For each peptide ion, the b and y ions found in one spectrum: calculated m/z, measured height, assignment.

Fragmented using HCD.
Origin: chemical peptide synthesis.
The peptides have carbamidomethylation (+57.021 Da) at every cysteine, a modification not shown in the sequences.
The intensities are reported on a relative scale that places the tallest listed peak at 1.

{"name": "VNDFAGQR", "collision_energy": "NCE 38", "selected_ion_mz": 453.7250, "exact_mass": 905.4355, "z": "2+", "masses": [175.1190,214.1186,329.1456,360.1990,431.2361,578.3045,693.3315,807.3744], "heights": [1.000,0.112,0.143,0.279,0.477,0.610,0.525,0.345], "ann": ["y1","b2","b3","y3","y4","y5","y6","y7"]}

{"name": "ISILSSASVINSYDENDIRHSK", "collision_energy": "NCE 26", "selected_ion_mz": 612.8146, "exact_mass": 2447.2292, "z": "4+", "masses": [147.1128,201.1234,234.1448,314.2074,320.6981,371.2037,427.2915,493.2271,499.7543,514.3235,530.9218,557.2678,563.9445,592.9552,638.7994,640.3889,672.3926,682.3155,739.3369,759.4247,795.8790,845.4132,858.4931,869.4588,888.9292,924.4478,967.9637,1011.4798,1068.0219], "heights": [0.026,0.147,0.018,0.070,0.018,0.064,0.034,0.027,0.039,0.014,0.065,0.080,0.010,0.015,0.179,0.025,0.026,0.305,1.000,0.053,0.516,0.076,0.028,0.016,0.097,0.019,0.028,0.073,0.020], "ann": ["y1","b2","y2","b3","y5^2","y3","b4","y12^3","y8^2","b5","y13^3","y9^2","y14^3","y15^3","y10^2","y5","b7","y11^2","y12^2","b8","y13^2","y14^2","b9","y7","y15^2","y16^2","y17^2","y18^2","y19^2"]}

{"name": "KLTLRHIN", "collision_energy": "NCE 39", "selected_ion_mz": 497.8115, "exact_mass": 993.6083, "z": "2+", "masses": [133.0608,242.1863,375.2427,377.2219,383.2037,652.3889,753.4366,866.5207], "heights": [0.385,0.103,0.317,0.106,0.119,0.144,1.000,0.534], "ann": ["y1","b2","b6^2","y6^2","y3","y5","y6","y7"]}

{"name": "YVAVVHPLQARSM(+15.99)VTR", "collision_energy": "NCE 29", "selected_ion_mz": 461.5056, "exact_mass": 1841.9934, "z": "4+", "masses": [175.1190,263.1390,334.1761,375.2350,392.2169,433.2445,437.9032,470.9260,482.7533,503.9488,504.2873,527.6278,539.2953,539.8058,560.6506,587.8217,609.3025,656.3511,705.8854,755.4196], "heights": [0.047,0.146,0.023,0.007,0.056,0.018,0.270,0.093,0.042,0.078,0.076,0.808,0.091,0.024,0.149,1.000,0.014,0.360,0.193,0.030], "ann": ["y1","b2","b3","y3","y10^3","b4","y11^3","y12^3","y8^2","y13^3","b9^2","y14^3","y9^2","b10^2","y15^3","y10^2","y5","y11^2","y12^2","y13^2"]}

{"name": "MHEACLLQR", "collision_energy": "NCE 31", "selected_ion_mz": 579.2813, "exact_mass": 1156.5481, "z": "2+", "masses": [175.1190,269.1067,303.1775,398.1493,416.2616,469.1864,513.7611,529.3456,629.2170,689.3763,742.3011,760.4134,855.3851,889.4560,1026.5149], "heights": [0.138,0.779,0.061,0.268,0.089,0.053,0.729,0.081,0.022,0.191,0.037,0.506,0.063,1.000,0.123], "ann": ["y1","b2","y2","b3","y3","b4","y8^2","y4","b5","y5","b6","y6","b7","y7","y8"]}

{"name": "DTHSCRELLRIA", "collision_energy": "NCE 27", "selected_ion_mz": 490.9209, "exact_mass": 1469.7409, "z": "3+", "masses": [217.0819,354.1408,359.2401,379.1559,435.7796,441.1729,443.6772,472.3242,500.2193,515.7949,559.3110,585.4083,627.8404,714.4509], "heights": [0.077,0.096,0.015,0.034,0.023,0.025,0.032,0.057,0.035,0.163,1.000,0.037,0.723,0.031], "ann": ["b2","b3","y3","b6^2","y7^2","b4","b7^2","y4","b8^2","y8^2","y9^2","y5","y10^2","y6"]}

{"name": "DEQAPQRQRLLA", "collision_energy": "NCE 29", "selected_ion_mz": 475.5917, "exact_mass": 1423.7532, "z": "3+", "masses": [203.1390,245.0768,373.1354,378.7456,442.7749,444.1725,491.3012,526.8198,590.8491,600.3828,611.8180,655.3704,668.3600], "heights": [0.005,0.157,0.052,0.011,0.021,0.017,0.504,0.626,1.000,0.007,0.004,0.041,0.004], "ann": ["y2","b2","b3","y6^2","y7^2","b4","y8^2","y9^2","y10^2","y5","b10^2","y11^2","b11^2"]}

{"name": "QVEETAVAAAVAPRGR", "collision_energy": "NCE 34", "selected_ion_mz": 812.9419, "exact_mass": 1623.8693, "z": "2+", "masses": [175.1190,228.1343,232.1404,357.1768,570.3358,634.8571,699.3784,748.9126,797.4741,868.5112,967.5796,1038.6167,1139.6643,1268.7069,1397.7495], "heights": [0.311,0.187,1.000,0.119,0.239,0.136,0.235,0.189,0.116,0.392,0.174,0.151,0.123,0.117,0.139], "ann": ["y1","b2","y2","b3","y12^2","y13^2","y14^2","y15^2","y8","y9","y10","y11","y12","y13","y14"]}

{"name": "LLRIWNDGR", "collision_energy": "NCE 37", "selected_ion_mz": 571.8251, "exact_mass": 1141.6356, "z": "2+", "masses": [175.1190,227.1754,232.1404,347.1674,383.2765,398.7451,458.7410,461.2103,496.3606,515.2831,647.2896,682.4399,760.3737,796.4828,911.5098,968.5312], "heights": [0.206,0.080,1.000,0.023,0.151,0.006,0.027,0.045,0.021,0.023,0.188,0.033,0.177,0.051,0.488,0.042], "ann": ["y1","b2","y2","y3","b3","b6^2","y7^2","y4","b4","y8^2","y5","b5","y6","b6","b7","b8"]}

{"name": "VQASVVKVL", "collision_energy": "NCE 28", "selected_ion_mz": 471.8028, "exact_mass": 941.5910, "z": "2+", "masses": [132.1019,228.1343,231.1703,299.1714,322.7207,356.7213,359.2653,386.2034,406.2554,422.2686,458.3337,557.4021,644.4341,712.4352,715.4713,811.5036,843.5298], "heights": [0.092,1.000,0.135,0.219,0.021,0.020,0.332,0.038,0.047,0.064,0.192,0.085,0.254,0.072,0.926,0.061,0.086], "ann": ["y1","b2","y2","b3","y6^2","b7^2","y3","b4","b8^2","y8^2","y4","y5","y6","b7","y7","b8","y8"]}

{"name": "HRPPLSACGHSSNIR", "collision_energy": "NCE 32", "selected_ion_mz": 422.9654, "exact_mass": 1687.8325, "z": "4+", "masses": [175.1190,244.6400,294.1673,301.1821,344.6981,357.1881,371.8505,400.8612,460.2320,465.7141,465.8981,488.7427,489.2780,501.2327,517.9318,544.7487,576.3100,649.8171,713.3689,770.3904], "heights": [0.414,0.291,0.099,0.255,0.115,0.240,0.284,0.157,0.152,0.342,0.098,0.365,0.398,0.281,0.157,0.375,1.000,0.112,0.109,0.125], "ann": ["y1","b4^2","b2","b5^2","b6^2","y6^2","b10^3","b11^3","b8^2","y8^2","y13^3","b9^2","y4","y9^2","y14^3","y10^2","y5","y12^2","y6","y7"]}

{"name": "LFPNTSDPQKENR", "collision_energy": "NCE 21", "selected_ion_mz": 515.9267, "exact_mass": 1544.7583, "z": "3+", "masses": [261.1598,289.1619,386.2090,418.2045,487.2385,537.7623,546.2994,594.7838,643.3102,716.8444,771.4108,775.3621,973.4697,1074.5175], "heights": [0.154,0.006,0.087,0.002,0.005,0.014,0.002,0.023,1.000,0.015,0.011,0.003,0.001,0.002], "ann": ["b2","y2","y6^2","y3","y8^2","y9^2","y4","y10^2","y11^2","y12^2","y6","b7","y8","y9"]}